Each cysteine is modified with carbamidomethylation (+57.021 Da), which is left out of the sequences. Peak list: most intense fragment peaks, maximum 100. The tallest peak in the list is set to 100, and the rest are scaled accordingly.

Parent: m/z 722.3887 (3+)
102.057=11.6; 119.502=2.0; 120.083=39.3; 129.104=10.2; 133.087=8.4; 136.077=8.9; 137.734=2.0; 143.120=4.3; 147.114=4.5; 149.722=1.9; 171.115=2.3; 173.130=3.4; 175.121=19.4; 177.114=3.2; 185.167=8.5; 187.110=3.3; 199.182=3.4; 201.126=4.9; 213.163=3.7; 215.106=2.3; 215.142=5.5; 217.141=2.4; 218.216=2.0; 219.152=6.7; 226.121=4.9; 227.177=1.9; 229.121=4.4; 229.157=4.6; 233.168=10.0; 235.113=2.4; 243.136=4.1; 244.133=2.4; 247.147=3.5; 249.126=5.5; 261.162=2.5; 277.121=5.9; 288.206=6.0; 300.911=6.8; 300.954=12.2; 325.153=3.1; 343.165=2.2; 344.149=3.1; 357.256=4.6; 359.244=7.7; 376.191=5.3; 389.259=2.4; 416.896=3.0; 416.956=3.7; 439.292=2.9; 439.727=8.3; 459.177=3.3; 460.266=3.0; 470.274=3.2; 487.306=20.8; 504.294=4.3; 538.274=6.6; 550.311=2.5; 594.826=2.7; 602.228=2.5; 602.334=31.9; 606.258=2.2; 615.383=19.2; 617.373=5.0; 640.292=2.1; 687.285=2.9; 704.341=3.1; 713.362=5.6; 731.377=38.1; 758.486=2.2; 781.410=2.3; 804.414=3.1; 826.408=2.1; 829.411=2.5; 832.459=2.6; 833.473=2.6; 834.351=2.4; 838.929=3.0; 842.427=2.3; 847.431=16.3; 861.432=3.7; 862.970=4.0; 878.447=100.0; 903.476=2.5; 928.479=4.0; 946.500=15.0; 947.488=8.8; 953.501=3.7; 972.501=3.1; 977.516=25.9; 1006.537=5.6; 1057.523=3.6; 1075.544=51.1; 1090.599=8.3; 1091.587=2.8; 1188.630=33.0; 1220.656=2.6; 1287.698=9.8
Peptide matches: {"KLFDLDDVELVFEDQALR": "99%"}
Modifications: none | Elemental formula: C98H153N23O32 | Precursor mass error: +18.0 ppm | Explained intensity: 72% | Backbone bonds with an ion: 13 of 17 | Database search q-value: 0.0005 | Protein match: ATP-dependent Clp protease ATP-binding subunit ClpX (clpX, A0AAW9K002) | Residues: 333-350 | Taxon: Carnobacterium maltaromaticum | Order not shown by the fragments: K1-F3, D4-L5
Peak assignments: {"175.12": "y1 +R", "288.21": "y2 +L", "359.24": "y3 +A", "487.31": "y4 +Q", "602.33": "y5 +D", "731.38": "y6 +E", "878.45": "y7 +F", "439.73": "y7++", "977.52": "y8 +V", "1090.60": "y9 +L", "389.26": "b3 +KLF", "617.37": "b5 +DL", "847.43": "b7 +DD", "946.50": "b8 +V", "1075.54": "b9 +E", "538.27": "b9++", "1188.63": "b10 +L", "1287.70": "b11 +V", "470.27": "y4-NH3", "713.36": "y6-H2O", "244.13": "b4-NH3++", "829.41": "b7-H2O", "1057.52": "b9-H2O", "185.17": "internal LV-CO", "187.11": "internal DV-CO", "201.13": "internal DL-CO", "213.16": "internal LV", "215.11": "internal DV", "215.14": "internal EL-CO", "219.15": "internal VF-CO", "229.12": "internal DL", "233.17": "internal LF-CO", "243.14": "internal EL", "247.15": "internal VF", "249.13": "internal FE-CO", "261.16": "internal LF", "277.12": "internal FE", "344.15": "internal DLD", "376.19": "internal LFD", "459.18": "internal DLDD", "102.06": "imm E", "120.08": "imm F"}

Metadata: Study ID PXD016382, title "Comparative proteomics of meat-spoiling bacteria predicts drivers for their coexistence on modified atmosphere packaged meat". Cells lysed in 8 M urea by bead beating, reduced (DTT), alkylated (chloroacetamide), trypsin digested, desalted; nanoLC C18 50 min gradient on Q Exactive HF-X, DDA, HCD, positive mode, label-free quantification. Experimental condition: material: bacterial cells; medium: meat simulation medium; time: exponential growth phase. The protease used was trypsin. The mass spectrometer used was Q Exactive HF-X, with HCD as the fragmentation method.